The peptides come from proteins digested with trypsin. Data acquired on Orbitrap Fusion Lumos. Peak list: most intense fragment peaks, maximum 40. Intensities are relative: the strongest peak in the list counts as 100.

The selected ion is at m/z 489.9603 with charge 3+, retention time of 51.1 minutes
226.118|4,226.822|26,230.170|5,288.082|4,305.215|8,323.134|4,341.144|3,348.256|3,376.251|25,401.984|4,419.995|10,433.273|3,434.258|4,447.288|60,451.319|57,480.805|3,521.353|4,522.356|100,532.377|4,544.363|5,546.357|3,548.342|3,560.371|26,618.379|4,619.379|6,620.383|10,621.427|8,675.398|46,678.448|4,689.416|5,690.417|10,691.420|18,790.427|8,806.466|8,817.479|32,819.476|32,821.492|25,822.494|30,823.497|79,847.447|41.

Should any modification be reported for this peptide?
The answer is yes: a TMTpro tag on the N-terminus, deamidation on N5 and a TMTpro tag on K9.

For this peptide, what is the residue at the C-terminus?
That is lysine (K).

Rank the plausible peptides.
(+304.21)-AALDN(+0.98)GVAK(+304.21)
Posterior probability: 99%
Other possibilities: none

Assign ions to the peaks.
internal DN(+0.98)G	288.082
cleaved tag	305.215
a1	348.256
b1	376.251
b2	447.288
y1	451.319
y2	522.356
a3	532.377
b3	560.371
y3	621.427
b4	675.398
y4	678.448
b5	790.427
b6	847.447

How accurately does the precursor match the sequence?
The theoretical m/z is 489.9603, which gives an error of +0.1 ppm.

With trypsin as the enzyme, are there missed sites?
No.